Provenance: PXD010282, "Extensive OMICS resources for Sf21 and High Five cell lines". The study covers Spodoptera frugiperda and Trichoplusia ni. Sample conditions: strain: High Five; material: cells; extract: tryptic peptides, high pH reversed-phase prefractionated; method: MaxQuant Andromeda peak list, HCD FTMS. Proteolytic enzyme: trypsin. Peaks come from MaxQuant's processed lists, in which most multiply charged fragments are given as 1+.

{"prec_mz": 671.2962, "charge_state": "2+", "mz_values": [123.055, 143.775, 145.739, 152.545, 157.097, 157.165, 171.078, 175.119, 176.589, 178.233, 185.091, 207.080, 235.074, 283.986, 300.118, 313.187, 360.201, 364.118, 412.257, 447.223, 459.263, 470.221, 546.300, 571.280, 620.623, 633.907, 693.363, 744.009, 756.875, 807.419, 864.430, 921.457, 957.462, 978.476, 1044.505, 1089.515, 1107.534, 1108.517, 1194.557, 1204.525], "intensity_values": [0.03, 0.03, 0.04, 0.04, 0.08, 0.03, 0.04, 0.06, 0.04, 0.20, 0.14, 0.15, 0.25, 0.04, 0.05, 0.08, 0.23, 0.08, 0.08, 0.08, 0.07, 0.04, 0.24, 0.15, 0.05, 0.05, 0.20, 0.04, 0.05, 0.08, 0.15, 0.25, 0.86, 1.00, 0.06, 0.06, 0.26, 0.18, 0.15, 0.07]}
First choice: M[Oxidation]SEGGGNFSVGQR
Estimated probability: 99%
Competing matches: n/a
PTMs: oxidation on M1
Chemical formula: C53H84N18O21S
Error: -0.0 ppm
Share of listed intensity explained: 59%
Bonds covered: 11 of 12
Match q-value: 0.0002
Fragment annotation: 978.476 is y10 | 1107.534 is y11 | 235.074 is b2 | 921.457 is y9 | 546.300 is y5 | 360.201 is y3 | 693.363 is y6 | 207.080 is a2 | 864.430 is y8 | 1194.557 is y12 | 364.118 is b3 | 157.097 is internal VG | 807.419 is y7 | 459.263 is y4 | 175.119 is y1 | 1089.515 is y11-H2O | 300.118 is b3-CH4SO | 171.078 is b2-CH4SO